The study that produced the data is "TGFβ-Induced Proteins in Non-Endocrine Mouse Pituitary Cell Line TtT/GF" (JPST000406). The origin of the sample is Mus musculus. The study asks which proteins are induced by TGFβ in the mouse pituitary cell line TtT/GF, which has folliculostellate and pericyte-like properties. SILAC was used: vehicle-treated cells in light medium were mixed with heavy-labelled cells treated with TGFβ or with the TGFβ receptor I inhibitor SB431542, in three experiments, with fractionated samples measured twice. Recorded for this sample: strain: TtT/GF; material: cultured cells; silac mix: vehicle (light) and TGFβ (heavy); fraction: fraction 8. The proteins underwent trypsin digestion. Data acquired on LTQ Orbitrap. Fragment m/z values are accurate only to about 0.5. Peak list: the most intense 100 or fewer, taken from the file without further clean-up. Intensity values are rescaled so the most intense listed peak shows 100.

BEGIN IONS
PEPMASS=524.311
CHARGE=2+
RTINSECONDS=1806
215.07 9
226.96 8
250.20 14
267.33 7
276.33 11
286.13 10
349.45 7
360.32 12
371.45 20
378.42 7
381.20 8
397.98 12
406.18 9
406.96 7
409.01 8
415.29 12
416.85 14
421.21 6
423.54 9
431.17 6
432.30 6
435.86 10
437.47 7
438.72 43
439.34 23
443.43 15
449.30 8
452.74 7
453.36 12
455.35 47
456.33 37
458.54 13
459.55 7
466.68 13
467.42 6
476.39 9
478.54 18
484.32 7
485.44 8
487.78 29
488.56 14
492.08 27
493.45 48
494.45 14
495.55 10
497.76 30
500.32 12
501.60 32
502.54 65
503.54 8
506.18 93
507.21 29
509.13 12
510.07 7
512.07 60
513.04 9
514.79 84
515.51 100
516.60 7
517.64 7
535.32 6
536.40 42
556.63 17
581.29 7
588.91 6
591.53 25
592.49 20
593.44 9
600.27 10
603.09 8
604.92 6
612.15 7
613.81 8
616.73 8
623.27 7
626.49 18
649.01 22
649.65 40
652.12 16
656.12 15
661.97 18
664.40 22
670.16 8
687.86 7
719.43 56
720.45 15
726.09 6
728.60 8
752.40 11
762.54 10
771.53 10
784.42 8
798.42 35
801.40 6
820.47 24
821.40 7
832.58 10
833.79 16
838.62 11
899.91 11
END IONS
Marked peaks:
- y2, 250.20
- y3, 378.42
- y4, 449.30
- y5, 536.40
- y6, 649.65
- y7, 762.54
- b2, 215.07
- b3, 286.13
- b5, 512.07
- b8, 798.42
- y3-H2O, 360.32
- y4-H2O, 431.17
- y4-NH3, 432.30
- b4-H2O, 381.20
- b6-H2O, 581.29
- a5, 484.32
- precursor-H2O++, 515.51
- b5 isotope, 513.04
Best candidate: VDALLSAQPK(+6) [high]
Molecular formula: C40[13C]6H80N12O15
Share of listed intensity explained: 22%
Neutral mass: 1046.607 Da
Order not fixed by the main ion series: V1-D2, P9-K10